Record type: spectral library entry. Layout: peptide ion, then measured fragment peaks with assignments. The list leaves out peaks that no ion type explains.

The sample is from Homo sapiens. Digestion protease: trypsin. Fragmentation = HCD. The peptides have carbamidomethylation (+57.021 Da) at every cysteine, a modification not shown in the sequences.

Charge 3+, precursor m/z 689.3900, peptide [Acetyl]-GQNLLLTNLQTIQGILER
175.12	55	y1
187.14	25	internal LT-CO
199.18	38	internal LL-CO
215.14	19	internal LT
216.10	18	internal TN
227.18	29	internal LL
242.15	26	internal LQ
329.18	17	internal LTN
356.19	24	internal QNL
417.25	29	y3
587.35	83	y5
698.39	29	y6-NH3
715.41	100	y6
764.44	18	b7-H2O
782.46	21	b7
828.50	44	y7
896.50	85	b8
929.55	95	y8
1040.59	19	y9-NH3
1057.60	51	y9
Est. probability: 99%